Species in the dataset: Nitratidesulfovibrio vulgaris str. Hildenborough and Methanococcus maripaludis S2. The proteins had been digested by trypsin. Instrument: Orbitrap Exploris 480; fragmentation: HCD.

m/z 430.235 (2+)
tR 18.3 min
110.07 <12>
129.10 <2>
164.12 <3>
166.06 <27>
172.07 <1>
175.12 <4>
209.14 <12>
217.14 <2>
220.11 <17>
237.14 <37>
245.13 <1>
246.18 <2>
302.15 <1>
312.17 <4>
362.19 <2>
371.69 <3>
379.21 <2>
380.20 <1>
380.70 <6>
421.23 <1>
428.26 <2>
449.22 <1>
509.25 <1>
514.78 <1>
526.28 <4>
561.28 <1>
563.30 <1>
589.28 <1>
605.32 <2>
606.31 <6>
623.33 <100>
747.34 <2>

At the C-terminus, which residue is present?
That is arginine (R).

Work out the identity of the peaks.
y1 +R at 175.12, y3 +GF at 379.21, y4 +F at 526.28, y5 +P at 623.33, y5 2+ at 312.17, y6 2+ +H at 380.70, b2 +VH at 237.14, y3-NH3 at 362.19, y4-NH3 at 509.25, y5-NH3 at 606.31, a2 at 209.14, prec-H2O 2+ at 421.23, PF-CO internal at 217.14, PF internal at 245.13, PFG internal at 302.15, PFGF internal at 449.22, Imm-H at 110.07

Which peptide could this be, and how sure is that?
- VHPFGFR 99%

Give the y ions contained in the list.
y1, y3, y4, y5 and y6.

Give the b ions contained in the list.
b2.

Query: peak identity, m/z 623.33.
Ion: y5. m/z: 623.33. Corresponds to the last 5 residues (PFGFR), charge 1+.

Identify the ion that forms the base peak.
m/z 623.33 corresponds to y5, i.e. the last 5 residues (PFGFR), charge 1+.